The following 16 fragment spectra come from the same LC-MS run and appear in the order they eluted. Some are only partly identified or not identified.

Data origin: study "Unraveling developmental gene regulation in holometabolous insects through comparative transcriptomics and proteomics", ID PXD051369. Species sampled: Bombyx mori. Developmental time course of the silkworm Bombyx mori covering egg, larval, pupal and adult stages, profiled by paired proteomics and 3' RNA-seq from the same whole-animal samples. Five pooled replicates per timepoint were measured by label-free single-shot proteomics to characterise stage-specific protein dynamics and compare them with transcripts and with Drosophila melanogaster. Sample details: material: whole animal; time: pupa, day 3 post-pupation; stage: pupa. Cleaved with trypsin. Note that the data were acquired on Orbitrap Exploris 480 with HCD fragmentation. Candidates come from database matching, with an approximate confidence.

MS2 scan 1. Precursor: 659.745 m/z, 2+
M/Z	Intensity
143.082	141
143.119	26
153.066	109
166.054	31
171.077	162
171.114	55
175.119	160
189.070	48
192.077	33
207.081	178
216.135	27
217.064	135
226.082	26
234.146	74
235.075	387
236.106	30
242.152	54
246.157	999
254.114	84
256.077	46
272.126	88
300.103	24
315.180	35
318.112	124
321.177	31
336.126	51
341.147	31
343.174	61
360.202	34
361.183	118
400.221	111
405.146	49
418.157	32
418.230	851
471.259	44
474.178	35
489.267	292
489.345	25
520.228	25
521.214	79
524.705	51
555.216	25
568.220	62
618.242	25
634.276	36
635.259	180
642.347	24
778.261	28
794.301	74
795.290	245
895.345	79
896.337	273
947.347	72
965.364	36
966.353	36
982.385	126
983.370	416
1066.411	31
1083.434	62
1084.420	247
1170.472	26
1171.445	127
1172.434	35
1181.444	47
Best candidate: M[+15.9949]STSTC[+57.0215]NC[+57.0215]N[+0.9840]AR, 98%
PTMs: oxidation on M1, carbamidomethylation on C6, carbamidomethylation on C8 and deamidation on N9
Backbone bonds with an ion: 10 of 10
Observed mass: 1317.475 Da
Ions assigned:
246.157: y2
983.370: y8
235.075: b2
896.337: y7
1084.420: y9
795.290: y6
635.259: y5
207.081: a2
171.077: b2-CH4SO
175.119: y1
217.064: b2-H2O
1171.445: y10
318.112: b3-H2O
361.183: y3
272.126: b3-CH4SO
521.214: y4
343.174: y3-H2O
336.126: b3
405.146: b4-H2O
965.364: y8-H2O
1066.411: y9-H2O
778.261: y6-NH3

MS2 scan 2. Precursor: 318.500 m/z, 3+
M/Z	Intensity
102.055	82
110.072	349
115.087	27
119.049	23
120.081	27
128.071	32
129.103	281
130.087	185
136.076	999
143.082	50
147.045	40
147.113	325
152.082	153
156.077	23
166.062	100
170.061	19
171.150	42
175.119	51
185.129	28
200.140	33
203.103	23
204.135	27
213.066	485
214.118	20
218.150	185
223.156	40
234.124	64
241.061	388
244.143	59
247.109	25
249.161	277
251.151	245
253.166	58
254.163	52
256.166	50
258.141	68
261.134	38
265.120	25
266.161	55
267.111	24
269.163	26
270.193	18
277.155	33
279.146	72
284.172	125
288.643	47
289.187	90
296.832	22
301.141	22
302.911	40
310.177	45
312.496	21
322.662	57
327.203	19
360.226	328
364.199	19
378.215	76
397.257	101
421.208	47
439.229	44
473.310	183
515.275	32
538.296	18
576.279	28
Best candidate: [+42.0106]-HVVHEYK, 75%
Observed mass: 952.478 Da
Ions assigned:
136.076: Imm-Y
110.072: Imm-H
147.113: y1
129.103: y1-H2O
251.151: a2
130.087: y1-NH3
152.082: a1
102.055: Imm-E
378.215: b3
279.146: b2
258.141: b4 2+
322.662: b5 2+
421.208: y3-H2O
288.643: y4 2+
310.177: y2
261.134: b2-H2O
515.275: b4
576.279: y4
267.111: internal HE
312.496: precursor-H2O 3+

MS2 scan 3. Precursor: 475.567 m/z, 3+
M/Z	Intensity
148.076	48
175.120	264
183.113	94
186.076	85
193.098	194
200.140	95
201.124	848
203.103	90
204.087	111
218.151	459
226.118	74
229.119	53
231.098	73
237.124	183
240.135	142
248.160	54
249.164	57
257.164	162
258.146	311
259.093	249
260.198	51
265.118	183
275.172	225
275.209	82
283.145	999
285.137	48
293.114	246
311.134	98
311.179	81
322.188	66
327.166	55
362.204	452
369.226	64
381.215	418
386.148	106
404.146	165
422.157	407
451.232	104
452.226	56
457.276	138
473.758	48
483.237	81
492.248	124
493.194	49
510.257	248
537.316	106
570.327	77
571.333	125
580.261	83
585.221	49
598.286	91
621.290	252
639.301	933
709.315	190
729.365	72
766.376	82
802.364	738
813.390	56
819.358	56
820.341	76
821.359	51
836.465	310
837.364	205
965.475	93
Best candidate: DLTEKQEEFER via the M+1 peak, 80%
Observed mass: 1423.679 Da (M+1 peak)
Ions assigned:
201.124: a2
175.120: y1
837.364: y6
709.315: y5
451.232: y3
965.475: y7
598.286: y9 2+
580.261: y4
483.237: y7 2+
820.341: y6-NH3
226.118: y3 2+
819.358: y6-H2O
229.119: b2

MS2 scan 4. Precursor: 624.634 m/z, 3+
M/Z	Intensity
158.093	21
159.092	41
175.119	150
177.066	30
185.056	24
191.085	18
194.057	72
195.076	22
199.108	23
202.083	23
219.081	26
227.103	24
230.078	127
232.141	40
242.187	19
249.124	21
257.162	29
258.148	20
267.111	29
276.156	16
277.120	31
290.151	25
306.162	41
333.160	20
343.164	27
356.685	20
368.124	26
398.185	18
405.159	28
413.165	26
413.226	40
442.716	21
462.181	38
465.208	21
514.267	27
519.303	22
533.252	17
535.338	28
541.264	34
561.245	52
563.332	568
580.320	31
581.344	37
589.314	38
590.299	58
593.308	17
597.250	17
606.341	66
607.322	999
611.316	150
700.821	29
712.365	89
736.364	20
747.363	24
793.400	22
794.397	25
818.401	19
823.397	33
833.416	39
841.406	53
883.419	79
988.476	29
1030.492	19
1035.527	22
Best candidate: DNLKPEGEFETPTHEK via the M+1 peak, 99%
PTMs: none
Backbone bonds with an ion: 9 of 15
Observed mass: 1870.880 Da (M+1 peak)
Ions assigned:
611.316: y5
230.078: b2
712.365: y6
883.419: b8
841.406: y7
306.162: y5 2+
823.397: y7-H2O
700.821: y12 2+
988.476: y8
514.267: y4
343.164: b3
413.165: internal PEGE
202.083: a2
465.208: internal PTHE
249.124: y4-NH3 2+
736.364: b7-H2O
258.148: y2-H2O
356.685: y6 2+
1030.492: b9
593.308: y5-H2O
276.156: y2

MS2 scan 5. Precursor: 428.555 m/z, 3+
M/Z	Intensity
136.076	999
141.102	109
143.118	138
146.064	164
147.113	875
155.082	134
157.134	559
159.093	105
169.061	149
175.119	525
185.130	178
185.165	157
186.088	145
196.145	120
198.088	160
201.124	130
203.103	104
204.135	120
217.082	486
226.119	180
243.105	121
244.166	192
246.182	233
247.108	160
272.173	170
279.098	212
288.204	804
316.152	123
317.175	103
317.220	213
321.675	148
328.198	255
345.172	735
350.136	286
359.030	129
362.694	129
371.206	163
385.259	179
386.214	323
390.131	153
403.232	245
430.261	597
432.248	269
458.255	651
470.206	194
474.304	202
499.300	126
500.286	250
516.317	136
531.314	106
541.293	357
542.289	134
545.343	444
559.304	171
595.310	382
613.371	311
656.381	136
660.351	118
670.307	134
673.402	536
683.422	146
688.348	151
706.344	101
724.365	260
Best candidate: RMGLTEYDAVK via the M+1 peak, 99%
PTMs: none
Backbone bonds with an ion: 8 of 10
Observed mass: 1282.643 Da (M+1 peak)
Ions assigned:
136.076: Imm-Y
147.113: y1
345.172: b3
458.255: b4
430.261: a4
595.310: y5
541.293: b5-H2O
350.136: internal YDA
432.248: y4
246.182: y2
317.220: y3
559.304: b5
688.348: b6
660.351: a6
317.175: a3
706.344: y6-H2O

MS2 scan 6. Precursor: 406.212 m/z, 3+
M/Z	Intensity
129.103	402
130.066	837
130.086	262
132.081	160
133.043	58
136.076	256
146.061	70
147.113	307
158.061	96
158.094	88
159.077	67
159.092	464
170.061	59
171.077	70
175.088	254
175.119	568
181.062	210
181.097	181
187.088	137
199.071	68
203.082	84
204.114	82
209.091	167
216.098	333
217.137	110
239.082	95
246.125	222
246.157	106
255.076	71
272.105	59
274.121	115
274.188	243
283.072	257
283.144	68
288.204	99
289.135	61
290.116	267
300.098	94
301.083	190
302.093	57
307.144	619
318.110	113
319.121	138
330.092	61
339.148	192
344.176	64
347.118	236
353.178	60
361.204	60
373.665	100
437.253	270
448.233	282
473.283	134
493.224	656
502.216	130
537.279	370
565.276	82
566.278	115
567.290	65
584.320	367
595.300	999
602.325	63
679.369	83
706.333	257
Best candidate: not identified
Observed mass: 1215.614 Da

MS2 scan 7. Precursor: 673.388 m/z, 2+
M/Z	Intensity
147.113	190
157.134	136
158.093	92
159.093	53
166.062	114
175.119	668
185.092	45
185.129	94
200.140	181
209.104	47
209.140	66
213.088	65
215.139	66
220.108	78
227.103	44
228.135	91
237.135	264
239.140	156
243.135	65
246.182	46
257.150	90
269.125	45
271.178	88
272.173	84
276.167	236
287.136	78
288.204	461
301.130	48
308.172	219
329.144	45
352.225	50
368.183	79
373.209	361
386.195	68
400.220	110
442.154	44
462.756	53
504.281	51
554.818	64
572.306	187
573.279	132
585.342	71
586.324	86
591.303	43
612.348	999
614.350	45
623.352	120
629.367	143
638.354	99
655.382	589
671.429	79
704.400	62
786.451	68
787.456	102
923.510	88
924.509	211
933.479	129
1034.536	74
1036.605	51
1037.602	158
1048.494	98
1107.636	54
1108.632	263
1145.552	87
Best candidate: VHALHDAAQLLR via the M+2 peak, 99%
PTMs: none
Backbone bonds with an ion: 7 of 11
Observed mass: 1344.761 Da (M+2 peak)
Ions assigned:
175.119: y1
288.204: y2
237.135: b2
1108.632: y10 isotope
308.172: b3
924.509: y8 isotope
1037.602: y9 isotope
787.456: y7 isotope
158.093: y1-NH3
271.178: y2-NH3
923.510: y8
671.429: y6
786.451: y7
209.140: a2
1107.636: y10
1036.605: y9

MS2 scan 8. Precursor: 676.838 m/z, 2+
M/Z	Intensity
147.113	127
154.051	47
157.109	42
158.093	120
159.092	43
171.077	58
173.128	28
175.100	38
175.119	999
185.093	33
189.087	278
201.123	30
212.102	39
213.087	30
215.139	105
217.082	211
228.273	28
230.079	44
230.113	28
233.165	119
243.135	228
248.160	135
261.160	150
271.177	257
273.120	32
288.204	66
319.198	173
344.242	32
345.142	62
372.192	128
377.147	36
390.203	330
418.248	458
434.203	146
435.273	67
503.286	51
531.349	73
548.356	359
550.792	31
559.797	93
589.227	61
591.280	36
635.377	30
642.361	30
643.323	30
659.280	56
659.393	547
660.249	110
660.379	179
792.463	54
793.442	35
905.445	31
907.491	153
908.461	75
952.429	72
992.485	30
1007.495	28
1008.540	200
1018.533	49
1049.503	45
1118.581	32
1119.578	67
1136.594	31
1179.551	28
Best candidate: SEQTN[+0.9840]NFIVATK, 85%; SEQTNN[+0.9840]FIVATK, 15%
PTMs: deamidation on N5
Backbone bonds with an ion: 8 of 11
Observed mass: 1351.661 Da
Ions assigned (first sequence):
189.087: a2
217.082: b2
1008.540: y9
319.198: y3
907.491: y8
248.160: y2
147.113: y1
559.797: y10-H2O 2+
531.349: y5
1119.578: y10-NH3
345.142: b3
792.463: y7
377.147: internal N[+0.9840]NF
1118.581: y10-H2O
1136.594: y10

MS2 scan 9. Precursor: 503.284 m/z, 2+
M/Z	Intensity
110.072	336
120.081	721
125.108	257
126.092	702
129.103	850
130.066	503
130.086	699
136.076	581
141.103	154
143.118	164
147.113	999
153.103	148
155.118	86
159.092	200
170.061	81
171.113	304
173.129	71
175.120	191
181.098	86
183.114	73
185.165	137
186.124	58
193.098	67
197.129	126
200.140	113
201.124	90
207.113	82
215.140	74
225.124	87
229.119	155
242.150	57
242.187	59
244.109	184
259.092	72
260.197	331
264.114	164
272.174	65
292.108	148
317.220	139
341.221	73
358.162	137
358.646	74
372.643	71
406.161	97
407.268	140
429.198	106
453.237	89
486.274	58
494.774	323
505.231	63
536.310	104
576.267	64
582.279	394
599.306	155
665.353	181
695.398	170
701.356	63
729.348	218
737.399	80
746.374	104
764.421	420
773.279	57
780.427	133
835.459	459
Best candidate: [+42.0106]-KAVEEFLK, 90%
PTMs: acetylation on the N-terminus
Backbone bonds with an ion: 7 of 7
Observed mass: 1004.553 Da
Ions assigned:
147.113: y1
129.103: y1-H2O
120.081: Imm-F
130.086: y1-NH3
835.459: y7
764.421: y6
582.279: b5-NH3
260.197: y2
494.774: precursor-NH3 2+
171.113: b1
729.348: b6-NH3
665.353: y5
143.118: a1
229.119: internal VE
599.306: b5
407.268: y3
358.162: internal VEE
429.198: internal AVEE
536.310: y4
746.374: b6
406.161: internal EEF
201.124: internal VE-CO
453.237: b4-NH3
225.124: b2-NH3
341.221: b3
259.092: internal EE
505.231: internal VEEF
242.187: y2-H2O
242.150: b2

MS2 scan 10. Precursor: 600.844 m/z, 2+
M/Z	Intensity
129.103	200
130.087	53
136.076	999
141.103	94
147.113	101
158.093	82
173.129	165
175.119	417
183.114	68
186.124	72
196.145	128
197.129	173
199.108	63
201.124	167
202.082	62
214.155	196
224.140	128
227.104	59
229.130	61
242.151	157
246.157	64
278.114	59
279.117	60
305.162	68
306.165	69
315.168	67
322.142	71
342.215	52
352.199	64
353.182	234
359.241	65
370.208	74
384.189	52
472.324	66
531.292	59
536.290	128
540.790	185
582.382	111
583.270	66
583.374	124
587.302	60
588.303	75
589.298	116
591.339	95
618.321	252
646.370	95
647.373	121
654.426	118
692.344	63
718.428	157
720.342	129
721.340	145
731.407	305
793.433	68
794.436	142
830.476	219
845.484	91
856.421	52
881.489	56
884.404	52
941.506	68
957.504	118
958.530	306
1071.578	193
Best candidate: QLQVLSNLER via the M+1 peak, 99%
PTMs: none
Backbone bonds with an ion: 6 of 9
Observed mass: 1199.673 Da (M+1 peak)
Ions assigned:
175.119: y1
958.530: y8
731.407: y6
618.321: y5
353.182: b3-NH3
830.476: y7
214.155: a2
242.151: b2
224.140: b2-H2O
591.339: precursor-H2O 2+
158.093: y1-NH3
370.208: b3
941.506: y8-NH3
315.168: internal LSN
352.199: b3-H2O
531.292: y4
342.215: a3

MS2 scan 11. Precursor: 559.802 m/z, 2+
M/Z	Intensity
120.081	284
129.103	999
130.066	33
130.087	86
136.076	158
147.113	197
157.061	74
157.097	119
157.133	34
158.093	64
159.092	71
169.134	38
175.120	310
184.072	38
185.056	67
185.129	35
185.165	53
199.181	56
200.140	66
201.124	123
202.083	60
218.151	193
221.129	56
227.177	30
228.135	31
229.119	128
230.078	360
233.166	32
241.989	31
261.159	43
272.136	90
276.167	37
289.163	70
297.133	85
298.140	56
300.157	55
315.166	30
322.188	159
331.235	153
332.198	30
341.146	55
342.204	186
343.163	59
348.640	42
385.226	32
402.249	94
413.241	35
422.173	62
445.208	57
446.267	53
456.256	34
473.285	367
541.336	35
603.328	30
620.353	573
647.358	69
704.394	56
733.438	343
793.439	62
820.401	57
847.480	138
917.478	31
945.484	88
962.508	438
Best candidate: GVN[+0.9840]NLFALNR, 99%
PTMs: deamidation on N3
Backbone bonds with an ion: 8 of 9
Observed mass: 1117.589 Da
Ions assigned:
129.103: a2
620.353: y5
962.508: y8
473.285: y4
230.078: internal N[+0.9840]N
733.438: y6
175.120: y1
120.081: Imm-F
847.480: y7
157.097: b2
402.249: y3
272.136: y2-NH3
945.484: y8-NH3
289.163: y2
200.140: internal NL-CO
158.093: y1-NH3
202.083: internal N[+0.9840]N-CO
343.163: internal N[+0.9840]NL
261.159: internal LF
185.129: internal AL
157.133: internal AL-CO
456.256: y4-NH3
233.166: internal LF-CO
228.135: internal NL
603.328: y5-NH3
332.198: internal LFA

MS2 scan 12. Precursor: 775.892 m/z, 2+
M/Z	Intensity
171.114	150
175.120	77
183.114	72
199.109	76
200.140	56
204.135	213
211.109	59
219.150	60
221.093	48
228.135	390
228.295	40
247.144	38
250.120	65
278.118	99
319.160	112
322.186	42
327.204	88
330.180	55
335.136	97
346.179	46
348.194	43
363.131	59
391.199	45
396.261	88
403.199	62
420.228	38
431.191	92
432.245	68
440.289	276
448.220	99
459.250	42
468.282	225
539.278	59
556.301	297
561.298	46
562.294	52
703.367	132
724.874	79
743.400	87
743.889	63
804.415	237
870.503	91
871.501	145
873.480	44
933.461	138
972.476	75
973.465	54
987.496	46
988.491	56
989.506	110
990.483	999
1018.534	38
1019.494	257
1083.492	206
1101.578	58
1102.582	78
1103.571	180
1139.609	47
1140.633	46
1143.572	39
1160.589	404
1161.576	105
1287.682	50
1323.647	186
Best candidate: LNYGLGETFPHFR, 75%
Observed mass: 1549.769 Da
Ions assigned:
990.483: y8
1160.589: y10
228.135: b2
556.301: y4
804.415: y6
1323.647: y11
1103.571: y9
171.114: internal GL
933.461: y7
703.367: y5
448.220: b4
335.136: internal NYG
431.191: b4-NH3
175.120: y1
972.476: y8-H2O
539.278: y4-NH3
211.109: b2-NH3
200.140: a2
221.093: internal YG
346.179: internal TFP
391.199: b3
459.250: y3
322.186: y2
1143.572: y10-NH3
420.228: a4

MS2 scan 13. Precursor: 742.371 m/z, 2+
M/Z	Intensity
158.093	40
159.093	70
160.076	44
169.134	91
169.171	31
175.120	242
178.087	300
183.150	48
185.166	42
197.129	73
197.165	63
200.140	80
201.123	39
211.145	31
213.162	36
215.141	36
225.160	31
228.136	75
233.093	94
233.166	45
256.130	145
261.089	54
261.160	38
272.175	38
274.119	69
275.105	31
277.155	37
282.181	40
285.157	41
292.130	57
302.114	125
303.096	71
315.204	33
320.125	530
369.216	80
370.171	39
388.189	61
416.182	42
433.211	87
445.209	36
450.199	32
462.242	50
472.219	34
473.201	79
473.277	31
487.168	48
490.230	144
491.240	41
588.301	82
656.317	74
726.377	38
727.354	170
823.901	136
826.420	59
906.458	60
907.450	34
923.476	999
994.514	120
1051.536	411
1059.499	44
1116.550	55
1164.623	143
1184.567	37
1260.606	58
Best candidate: [+42.0106]-YNLGAPVAGNFYR, 70%
Observed mass: 1482.727 Da
Ions assigned:
923.476: y8
320.125: b2
1051.536: y10
178.087: a1
175.120: y1
727.354: y6
490.230: b4
1164.623: y11
302.114: b2-H2O
994.514: y9
169.134: internal PV-CO
433.211: b3
200.140: internal NL-CO
473.201: b4-NH3
228.136: internal NL
656.317: y5
197.129: internal PV
303.096: b2-NH3
906.458: y8-NH3
826.420: y7
292.130: a2
462.242: y8 2+
416.182: b3-NH3
285.157: internal NLG
158.093: y1-NH3
472.219: b4-H2O

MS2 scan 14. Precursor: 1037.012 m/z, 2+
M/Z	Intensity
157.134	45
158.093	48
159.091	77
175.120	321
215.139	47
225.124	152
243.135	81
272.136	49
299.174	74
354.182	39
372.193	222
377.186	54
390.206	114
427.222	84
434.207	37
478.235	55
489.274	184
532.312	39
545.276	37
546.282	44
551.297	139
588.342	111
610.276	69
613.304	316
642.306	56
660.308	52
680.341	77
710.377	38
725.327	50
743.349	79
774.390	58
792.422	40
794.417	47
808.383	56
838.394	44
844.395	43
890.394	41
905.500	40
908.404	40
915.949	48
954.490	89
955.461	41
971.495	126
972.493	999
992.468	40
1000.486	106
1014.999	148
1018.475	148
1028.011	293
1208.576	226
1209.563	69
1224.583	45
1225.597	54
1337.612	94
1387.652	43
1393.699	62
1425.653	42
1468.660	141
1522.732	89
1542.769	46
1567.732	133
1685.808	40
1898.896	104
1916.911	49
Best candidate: [+42.0106]-VTFVVMEPYREEYVNR, 85%
PTMs: acetylation on the N-terminus
Backbone bonds with an ion: 9 of 15
Observed mass: 2072.009 Da
Ions assigned:
175.120: y1
613.304: y9 2+
1028.011: precursor-H2O 2+
1208.576: y9-NH3
372.193: b3-H2O
489.274: b4
225.124: b2-H2O
1468.660: y11-NH3
551.297: y4
1567.732: y12-NH3
390.206: b3
588.342: b5
1898.896: b15
1337.612: y10-NH3
1522.732: b12
243.135: b2
743.349: y11 2+
680.341: y5
1393.699: b11
1225.597: y9
377.186: internal YVN
272.136: y2-NH3
915.949: y14 2+
158.093: y1-NH3
215.139: a2
1685.808: b13

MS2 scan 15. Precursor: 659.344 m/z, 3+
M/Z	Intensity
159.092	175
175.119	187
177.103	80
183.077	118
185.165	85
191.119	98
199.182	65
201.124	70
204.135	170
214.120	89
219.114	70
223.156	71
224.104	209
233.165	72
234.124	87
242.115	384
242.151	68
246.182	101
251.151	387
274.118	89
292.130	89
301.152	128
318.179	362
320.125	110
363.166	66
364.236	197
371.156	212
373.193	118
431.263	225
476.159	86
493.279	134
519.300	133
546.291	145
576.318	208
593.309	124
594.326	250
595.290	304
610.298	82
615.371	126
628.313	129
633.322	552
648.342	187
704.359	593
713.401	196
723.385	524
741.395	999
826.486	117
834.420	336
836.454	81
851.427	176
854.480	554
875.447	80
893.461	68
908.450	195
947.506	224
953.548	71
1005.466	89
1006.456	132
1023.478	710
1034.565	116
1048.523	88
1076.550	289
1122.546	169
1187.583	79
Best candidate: IHLETFIVN[+0.9840]GFASDINGK, 99%
PTMs: deamidation on N9
Backbone bonds with an ion: 15 of 17
Observed mass: 1975.010 Da
Ions assigned:
741.395: b6
1023.478: y10
704.359: y7
854.480: b7
633.322: y6
723.385: b6-H2O
251.151: b2
318.179: y3
594.326: b5
431.263: y4
576.318: b5-H2O
364.236: b3
713.401: a6
908.450: y9
851.427: y8
204.135: y2
1122.546: y11
546.291: y5
493.279: b4
1006.456: y10-NH3
301.152: y3-NH3
826.486: a7
320.125: internal N[+0.9840]GF
191.119: internal FA-CO
1005.466: y10-H2O
953.548: b8
223.156: a2
219.114: internal FA
363.166: internal GFAS

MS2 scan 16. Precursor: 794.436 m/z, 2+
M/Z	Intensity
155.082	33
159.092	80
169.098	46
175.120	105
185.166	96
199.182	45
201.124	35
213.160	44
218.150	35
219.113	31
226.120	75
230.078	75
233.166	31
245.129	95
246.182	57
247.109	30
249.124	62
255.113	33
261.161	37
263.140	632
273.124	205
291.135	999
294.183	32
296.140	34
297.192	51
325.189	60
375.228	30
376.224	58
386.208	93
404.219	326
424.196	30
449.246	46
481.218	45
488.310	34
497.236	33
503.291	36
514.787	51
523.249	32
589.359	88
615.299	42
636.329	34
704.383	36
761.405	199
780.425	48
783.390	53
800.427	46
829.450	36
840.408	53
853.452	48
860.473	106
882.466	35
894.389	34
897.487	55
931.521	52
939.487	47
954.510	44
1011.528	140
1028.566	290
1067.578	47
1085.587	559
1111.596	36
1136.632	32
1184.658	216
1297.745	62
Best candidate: [+42.0106]-TFLVGPAVGDTIEVK, 80%
Observed mass: 1586.857 Da
Ions assigned:
291.135: b2
263.140: a2
1085.587: y11
404.219: b3
1028.566: y10
1184.658: y12
273.124: b2-H2O
761.405: y7
1011.528: y10-NH3
860.473: y8
185.166: internal LV-CO
386.208: b3-H2O
589.359: y5
226.120: internal GPA
1297.745: y13
325.189: internal VGPA
376.224: a3
246.182: y2
931.521: y9
514.787: y10 2+
1067.578: y11-H2O
169.098: internal PA
213.160: internal LV
261.161: internal FL
503.291: b4
704.383: y6
488.310: y4
155.082: internal GP
233.166: internal FL-CO
375.228: y3